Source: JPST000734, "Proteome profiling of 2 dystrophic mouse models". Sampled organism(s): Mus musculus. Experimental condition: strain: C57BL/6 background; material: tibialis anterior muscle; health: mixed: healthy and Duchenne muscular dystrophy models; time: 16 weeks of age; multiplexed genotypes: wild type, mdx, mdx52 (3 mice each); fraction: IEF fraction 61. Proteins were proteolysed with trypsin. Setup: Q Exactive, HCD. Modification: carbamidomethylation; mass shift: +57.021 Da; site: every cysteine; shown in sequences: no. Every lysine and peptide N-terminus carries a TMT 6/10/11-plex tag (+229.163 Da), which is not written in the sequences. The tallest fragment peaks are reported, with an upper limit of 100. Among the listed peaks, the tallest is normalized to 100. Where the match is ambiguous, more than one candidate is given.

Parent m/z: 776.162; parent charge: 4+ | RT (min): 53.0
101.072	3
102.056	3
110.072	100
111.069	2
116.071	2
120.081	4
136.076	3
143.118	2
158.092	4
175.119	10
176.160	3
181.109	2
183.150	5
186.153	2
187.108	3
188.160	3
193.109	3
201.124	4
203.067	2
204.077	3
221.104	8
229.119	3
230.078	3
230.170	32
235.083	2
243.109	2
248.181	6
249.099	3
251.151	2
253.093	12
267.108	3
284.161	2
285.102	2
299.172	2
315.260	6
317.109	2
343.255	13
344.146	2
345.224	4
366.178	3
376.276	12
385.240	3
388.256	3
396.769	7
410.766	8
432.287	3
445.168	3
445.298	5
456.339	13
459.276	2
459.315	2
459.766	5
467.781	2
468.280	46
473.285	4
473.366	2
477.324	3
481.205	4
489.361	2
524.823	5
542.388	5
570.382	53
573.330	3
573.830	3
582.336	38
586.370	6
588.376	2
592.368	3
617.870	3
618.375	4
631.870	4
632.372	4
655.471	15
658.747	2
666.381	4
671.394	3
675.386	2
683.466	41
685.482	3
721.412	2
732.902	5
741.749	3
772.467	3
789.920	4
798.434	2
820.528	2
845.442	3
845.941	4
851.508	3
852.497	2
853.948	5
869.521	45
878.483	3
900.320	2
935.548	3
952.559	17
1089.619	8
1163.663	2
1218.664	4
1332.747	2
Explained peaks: Imm-Q at 101.072, Imm-E at 102.056, Imm-H at 110.072, y1-NH3 at 158.092, y1 at 175.119, int(VS) at 187.108, int(DL-CO) at 201.124, int(SD) at 203.067, int(DL) at 229.119, int(DN) at 230.078, tag ion at 230.170, int(NQ) at 243.109, int(EH-H2O) at 249.099, int(LH) at 251.151, int(HD) at 253.093, int(EH) at 267.108, int(PSV) at 284.161, int(HM(ox)) at 285.102, int(IQG) at 299.172, a1 at 315.260, int(SDN) at 317.109, b1 at 343.255, int(DLD) at 344.146, y3 at 345.224, int(LHD) at 366.178, b5++ at 410.766, int(SDNQ) at 445.168, b2 at 456.339, b6-H2O++ at 459.276, b6-NH3++ at 459.766, b6++ at 468.280, y4 at 473.285, int(HDLD) at 481.205, b7++ at 524.823, a3 at 542.388, b3 at 570.382, b8-H2O++ at 573.330, b8-H2O++ isotope at 573.830, b8++ at 582.336, y5 at 586.370, b9++ at 631.870, b9++ isotope at 632.372, a4 at 655.471, b10-H2O++ at 666.381, b10++ at 675.386, b4 at 683.466, b11++ at 732.902, y7 at 772.467, b12++ at 789.920, b5 at 820.528, b13-NH3++ at 845.442, b13-NH3++ isotope at 845.941, y8-H2O at 851.508, y8-NH3 at 852.497, b13++ at 853.948, y8 at 869.521, b6 at 935.548, y9-CH4SO at 952.559, y10-CH4SO at 1089.619, b8 at 1163.663, y11-CH4SO at 1218.664, b10-NH3 at 1332.747
Putative peptide: LLNLHDLDVSDNQLEHM(ox)PSVIQGLR
ID confidence: secure, 99%
Modifications: oxidation on M17 | Chemical formula: C131[13C]4H222N37[15N]O43S | Theoretical neutral mass: 3100.6178 Da | Intensity explained: 83% | Bond coverage: 19 of 24 | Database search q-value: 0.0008 | Protein match: Vasorin (Vasn, Q9CZT5) | Taxon: Mus musculus | Measured neutral mass: 3100.619 Da | Order taken from the database: L14-M17, S19-V20, G23-L24